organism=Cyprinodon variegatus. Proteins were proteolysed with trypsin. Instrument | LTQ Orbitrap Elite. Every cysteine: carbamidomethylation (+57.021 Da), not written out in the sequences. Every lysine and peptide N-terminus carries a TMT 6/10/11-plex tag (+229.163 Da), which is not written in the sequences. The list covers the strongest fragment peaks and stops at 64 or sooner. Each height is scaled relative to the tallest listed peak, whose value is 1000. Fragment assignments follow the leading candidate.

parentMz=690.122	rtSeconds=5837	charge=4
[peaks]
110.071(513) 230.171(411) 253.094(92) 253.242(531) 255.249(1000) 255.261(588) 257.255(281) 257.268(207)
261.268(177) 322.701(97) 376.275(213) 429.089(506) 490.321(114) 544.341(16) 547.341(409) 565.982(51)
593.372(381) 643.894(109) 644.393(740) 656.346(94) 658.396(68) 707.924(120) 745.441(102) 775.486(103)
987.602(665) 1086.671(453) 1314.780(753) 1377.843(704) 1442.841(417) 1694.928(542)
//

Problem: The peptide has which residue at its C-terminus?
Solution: Lysine, symbol K.

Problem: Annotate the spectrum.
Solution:
110.071,immonium H
230.171,intact tag
253.094,int. HD
322.701,y5(2+)
376.275,y1
490.321,y3
547.341,y4
593.372,b6(2+)
644.393,y5
745.441,y6
987.602,b4
1086.671,b5
1314.780,b7
1442.841,b8
1694.928,b10

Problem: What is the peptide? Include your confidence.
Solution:
#1 KVWDVVEQHDTGCTPGGGK, very strong